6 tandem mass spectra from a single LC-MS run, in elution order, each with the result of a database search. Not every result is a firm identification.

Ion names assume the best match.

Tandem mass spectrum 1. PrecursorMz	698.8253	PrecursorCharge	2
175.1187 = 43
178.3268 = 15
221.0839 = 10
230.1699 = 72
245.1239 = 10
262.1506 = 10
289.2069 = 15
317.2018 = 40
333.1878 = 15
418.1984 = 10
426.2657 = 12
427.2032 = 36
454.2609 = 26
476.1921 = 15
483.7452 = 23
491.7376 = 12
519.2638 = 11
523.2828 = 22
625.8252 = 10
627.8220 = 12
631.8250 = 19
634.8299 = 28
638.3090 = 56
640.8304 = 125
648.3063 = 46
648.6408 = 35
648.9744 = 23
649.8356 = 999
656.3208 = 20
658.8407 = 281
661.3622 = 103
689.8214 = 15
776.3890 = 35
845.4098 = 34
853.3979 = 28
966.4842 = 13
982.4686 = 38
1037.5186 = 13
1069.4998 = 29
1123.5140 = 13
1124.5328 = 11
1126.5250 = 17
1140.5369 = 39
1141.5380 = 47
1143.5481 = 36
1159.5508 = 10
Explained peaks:
m/z 175.1187: y1
m/z 230.1699: intact tag
m/z 245.1239: y2-NH3
m/z 262.1506: y2
m/z 289.2069: a1
m/z 317.2018: b1
m/z 333.1878: y3
m/z 426.2657: a2
m/z 427.2032: b6-H3PO4^2
m/z 454.2609: b2
m/z 476.1921: b6^2
m/z 483.7452: b7-H3PO4^2
m/z 491.7376: y9-H3PO4^2
m/z 519.2638: b8-H3PO4^2
m/z 523.2828: b3-H3PO4
m/z 638.3090: b4-H3PO4
m/z 649.8356: prec-H3PO4^2
m/z 661.3622: y6
m/z 689.8214: prec-H2O^2
m/z 776.3890: y7
m/z 845.4098: y8-H3PO4
m/z 853.3979: b6-H3PO4
m/z 966.4842: b7-H3PO4
m/z 982.4686: y9-H3PO4
m/z 1037.5186: b8-H3PO4
Candidate peptides:
1. [TMT6plex]-SHS[Phospho]DTNIASR - high, 99%

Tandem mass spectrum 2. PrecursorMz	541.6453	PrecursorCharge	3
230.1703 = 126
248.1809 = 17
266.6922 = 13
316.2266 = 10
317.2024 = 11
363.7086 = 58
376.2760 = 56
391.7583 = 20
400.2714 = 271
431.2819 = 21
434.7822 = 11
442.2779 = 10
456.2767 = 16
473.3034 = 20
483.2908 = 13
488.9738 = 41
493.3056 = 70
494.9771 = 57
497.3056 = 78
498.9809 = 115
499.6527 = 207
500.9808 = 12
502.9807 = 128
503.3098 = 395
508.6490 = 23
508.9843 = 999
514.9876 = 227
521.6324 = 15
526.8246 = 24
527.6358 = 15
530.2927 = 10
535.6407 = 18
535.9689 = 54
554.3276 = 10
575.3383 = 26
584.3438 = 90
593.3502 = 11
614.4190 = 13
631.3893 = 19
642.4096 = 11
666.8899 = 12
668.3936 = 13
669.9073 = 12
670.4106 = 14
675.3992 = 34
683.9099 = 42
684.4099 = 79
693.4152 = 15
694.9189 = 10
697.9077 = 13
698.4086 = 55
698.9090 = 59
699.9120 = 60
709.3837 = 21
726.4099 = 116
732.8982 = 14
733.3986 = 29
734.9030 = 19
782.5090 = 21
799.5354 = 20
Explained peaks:
m/z 230.1703: intact tag
m/z 266.6922: y2^2
m/z 316.2266: y3^2
m/z 317.2024: b1
m/z 363.7086: b5-H3PO4^2
m/z 376.2760: y1
m/z 391.7583: y5-NH3^2
m/z 400.2714: y5^2
m/z 434.7822: y6-H3PO4^2
m/z 456.2767: b2-NH3
m/z 473.3034: b2
m/z 508.9843: prec-H3PO4^3
m/z 526.8246: y8-H3PO4^2
m/z 535.6407: prec-H2O^3
m/z 535.9689: prec-NH3^3
m/z 575.3383: b9-H3PO4^2
m/z 614.4190: y3-NH3
m/z 726.4099: b5-H3PO4
m/z 782.5090: y5-NH3
m/z 799.5354: y5
Candidate peptides:
1. [TMT6plex]-SRPSS[Phospho]PAVRK[TMT6plex] - fairly high, 95%

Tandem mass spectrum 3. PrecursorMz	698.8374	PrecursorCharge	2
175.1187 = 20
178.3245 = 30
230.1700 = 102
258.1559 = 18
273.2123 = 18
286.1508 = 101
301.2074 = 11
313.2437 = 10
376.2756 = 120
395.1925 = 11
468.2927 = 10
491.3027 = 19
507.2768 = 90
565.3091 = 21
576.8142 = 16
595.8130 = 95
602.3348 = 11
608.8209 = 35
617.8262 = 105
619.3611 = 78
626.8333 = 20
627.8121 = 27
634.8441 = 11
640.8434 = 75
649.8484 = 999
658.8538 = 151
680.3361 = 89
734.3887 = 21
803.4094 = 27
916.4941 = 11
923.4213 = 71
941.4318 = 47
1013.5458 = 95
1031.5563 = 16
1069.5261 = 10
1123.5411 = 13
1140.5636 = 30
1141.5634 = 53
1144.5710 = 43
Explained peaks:
m/z 230.1700: intact tag
m/z 258.1559: a2
m/z 286.1508: b2
m/z 376.2756: y1
m/z 491.3027: y2
m/z 507.2768: y7-H3PO4^2
m/z 565.3091: b5-H3PO4
m/z 602.3348: y3-NH3
m/z 619.3611: y3
m/z 649.8484: prec-H3PO4^2
m/z 680.3361: b6-H3PO4
m/z 734.3887: y4
m/z 803.4094: y5-H3PO4
m/z 916.4941: y6-H3PO4
m/z 923.4213: b8-H3PO4
m/z 1013.5458: y7-H3PO4
Candidate peptides:
1. [Acetyl]-SRPLS[Phospho]DQDK[TMT6plex] - high, 99%

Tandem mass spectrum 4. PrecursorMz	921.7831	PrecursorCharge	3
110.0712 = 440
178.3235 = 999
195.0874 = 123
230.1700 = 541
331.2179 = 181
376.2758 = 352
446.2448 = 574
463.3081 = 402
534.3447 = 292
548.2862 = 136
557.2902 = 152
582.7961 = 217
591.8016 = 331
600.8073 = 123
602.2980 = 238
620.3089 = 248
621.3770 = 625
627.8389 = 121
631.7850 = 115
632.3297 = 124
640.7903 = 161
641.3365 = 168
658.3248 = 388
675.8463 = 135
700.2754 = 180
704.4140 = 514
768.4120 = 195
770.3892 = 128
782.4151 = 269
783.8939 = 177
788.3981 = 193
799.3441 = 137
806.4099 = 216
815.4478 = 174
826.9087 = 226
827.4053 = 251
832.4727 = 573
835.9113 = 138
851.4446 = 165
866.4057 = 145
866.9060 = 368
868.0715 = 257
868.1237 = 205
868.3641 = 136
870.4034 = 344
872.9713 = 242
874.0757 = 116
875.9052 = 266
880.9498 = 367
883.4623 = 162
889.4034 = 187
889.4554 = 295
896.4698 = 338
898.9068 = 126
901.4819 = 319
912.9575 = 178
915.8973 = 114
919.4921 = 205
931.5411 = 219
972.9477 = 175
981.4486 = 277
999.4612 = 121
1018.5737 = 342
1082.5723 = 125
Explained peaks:
m/z 110.0712: immonium H
m/z 230.1700: intact tag
m/z 331.2179: b1
m/z 376.2758: y1
m/z 463.3081: y2
m/z 534.3447: y3
m/z 548.2862: b9-H3PO4^2
m/z 591.8016: b10-H3PO4^2
m/z 602.2980: b4-H3PO4
m/z 621.3770: y4
m/z 631.7850: b10-H2O^2
m/z 640.7903: b10^2
m/z 641.3365: b11-H3PO4^2
m/z 700.2754: b4
m/z 704.4140: y5-CH4SO
m/z 768.4120: y5
m/z 788.3981: b6-H3PO4
m/z 799.3441: b5
m/z 832.4727: y6-CH4SO
m/z 835.9113: b15-H3PO4^2
m/z 868.3641: b6-H2O
m/z 896.4698: y6
m/z 901.4819: b7-H3PO4
m/z 931.5411: y7-CH4SO
m/z 981.4486: b7-H2O
m/z 999.4612: b7
m/z 1018.5737: y8-CH4SO
m/z 1082.5723: y8
Candidate peptides:
1. [TMT6plex]-TSS[Phospho]DVSLHGSVSSQSVQM[Oxidation]SASK[TMT6plex] - low, 55%
2. [TMT6plex]-TS[Phospho]SDVSLHGSVSSQSVQM[Oxidation]SASK[TMT6plex] - low, 40%
These differ only in where the modification sits.

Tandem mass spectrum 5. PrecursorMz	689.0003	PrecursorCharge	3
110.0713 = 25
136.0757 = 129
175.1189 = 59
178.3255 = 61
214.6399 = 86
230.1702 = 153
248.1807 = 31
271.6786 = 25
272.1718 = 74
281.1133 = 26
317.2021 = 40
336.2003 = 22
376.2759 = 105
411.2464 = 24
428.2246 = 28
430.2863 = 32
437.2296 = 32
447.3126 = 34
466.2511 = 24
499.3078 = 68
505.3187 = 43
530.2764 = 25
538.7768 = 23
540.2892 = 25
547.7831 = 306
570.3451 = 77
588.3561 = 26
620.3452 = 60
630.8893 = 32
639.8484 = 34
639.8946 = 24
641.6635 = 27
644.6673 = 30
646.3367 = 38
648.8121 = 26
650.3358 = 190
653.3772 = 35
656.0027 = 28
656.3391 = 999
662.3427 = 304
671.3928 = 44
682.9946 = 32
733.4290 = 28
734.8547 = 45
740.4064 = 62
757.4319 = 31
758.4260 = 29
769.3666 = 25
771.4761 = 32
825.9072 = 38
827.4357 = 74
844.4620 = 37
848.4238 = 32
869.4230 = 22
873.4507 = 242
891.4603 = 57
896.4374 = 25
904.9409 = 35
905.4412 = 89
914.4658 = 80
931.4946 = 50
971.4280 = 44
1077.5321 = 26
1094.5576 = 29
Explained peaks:
m/z 136.0757: immonium Y
m/z 175.1189: y1
m/z 214.6399: y3^2
m/z 230.1702: intact tag
m/z 272.1718: y2
m/z 317.2021: b1
m/z 411.2464: y3-NH3
m/z 430.2863: b2
m/z 466.2511: y8^2
m/z 499.3078: b3-H3PO4
m/z 538.7768: y9-H2O^2
m/z 540.2892: y4-NH3
m/z 547.7831: y9^2
m/z 570.3451: b4-H3PO4
m/z 648.8121: y11^2
m/z 653.3772: y5-NH3
m/z 656.3391: prec-H3PO4^3
m/z 671.3928: b5-H3PO4
m/z 682.9946: prec-H2O^3
m/z 734.8547: y13^2
m/z 740.4064: y6-NH3
m/z 757.4319: y6
m/z 758.4260: b6-H3PO4
m/z 769.3666: b5
m/z 825.9072: y15-H3PO4^2
m/z 827.4357: y7-NH3
m/z 844.4620: y7
m/z 848.4238: b14-H3PO4^2
m/z 873.4507: b7-H3PO4
m/z 914.4658: y8-NH3
m/z 931.4946: y8
m/z 971.4280: b7
m/z 1077.5321: y9-NH3
m/z 1094.5576: y9
Candidate peptides:
1. [TMT6plex]-SLS[Phospho]ATSDYSSSLERPR - fairly high, 90%
2. [TMT6plex]-SLSAT[Phospho]SDYSSSLERPR - very low, 5%
These differ only in where the modification sits.

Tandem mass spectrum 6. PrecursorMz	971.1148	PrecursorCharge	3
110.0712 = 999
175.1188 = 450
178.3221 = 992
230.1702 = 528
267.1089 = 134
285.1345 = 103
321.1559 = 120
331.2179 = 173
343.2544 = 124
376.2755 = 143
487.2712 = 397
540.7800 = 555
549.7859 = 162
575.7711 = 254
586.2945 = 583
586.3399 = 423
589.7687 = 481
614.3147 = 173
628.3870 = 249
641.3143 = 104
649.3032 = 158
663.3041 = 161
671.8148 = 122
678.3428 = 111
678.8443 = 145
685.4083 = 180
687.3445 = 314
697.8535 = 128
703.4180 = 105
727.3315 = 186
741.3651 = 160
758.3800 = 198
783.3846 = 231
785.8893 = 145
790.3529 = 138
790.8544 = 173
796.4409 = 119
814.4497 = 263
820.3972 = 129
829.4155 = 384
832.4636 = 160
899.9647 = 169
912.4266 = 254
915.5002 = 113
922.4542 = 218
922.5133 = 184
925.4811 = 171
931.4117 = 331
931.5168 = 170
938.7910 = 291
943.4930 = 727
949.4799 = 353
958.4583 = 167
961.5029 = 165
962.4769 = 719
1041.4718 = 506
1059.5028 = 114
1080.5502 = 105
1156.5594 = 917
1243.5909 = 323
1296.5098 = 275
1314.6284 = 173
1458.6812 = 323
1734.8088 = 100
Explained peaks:
m/z 110.0712: immonium H
m/z 175.1188: y1
m/z 230.1702: intact tag
m/z 267.1089: internal-EH
m/z 285.1345: y6-NH3^2
m/z 331.2179: b1
m/z 487.2712: b3-H3PO4
m/z 540.7800: b8-H3PO4^2
m/z 586.2945: y6
m/z 586.3399: b4-H3PO4
m/z 589.7687: b8^2
m/z 614.3147: b9-H3PO4^2
m/z 649.3032: y14-NH3^2
m/z 663.3041: b9^2
m/z 678.3428: b10-H3PO4^2
m/z 678.8443: b10-H3PO4^2 iso1
m/z 685.4083: b5-H3PO4
m/z 687.3445: y7
m/z 727.3315: b10^2
m/z 758.3800: y8
m/z 783.3846: b5
m/z 785.8893: b13-H3PO4^2
m/z 790.3529: b12-H2O^2
m/z 790.8544: b12-H2O^2 iso1
m/z 814.4497: b6-H3PO4
m/z 829.4155: y9
m/z 912.4266: b6
m/z 943.4930: b7-H3PO4
m/z 958.4583: y10
m/z 1041.4718: b7
m/z 1059.5028: y11
m/z 1080.5502: b8-H3PO4
m/z 1156.5594: y12
m/z 1243.5909: y13
m/z 1314.6284: y14
m/z 1458.6812: y16
Candidate peptides:
1. [TMT6plex]-TSS[Phospho]VVEEHFQGSASPTEAATPAAGDR - medium, 70%
2. [TMT6plex]-TS[Phospho]SVVEEHFQGSASPTEAATPAAGDR - very low, 30%
These differ only in where the modification sits.

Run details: Origin (species): Mus musculus. Recorded for this sample: strain: C57BL/6J; material: quadriceps muscle; extract: TiO2 phosphopeptide enrichment (acetyl-lysine flow-through); sex: male; mixed groups: young, aged, aged + Corylin, pooled reference. Proteins were proteolysed with trypsin. For these measurements the instrument was Orbitrap Fusion Lumos.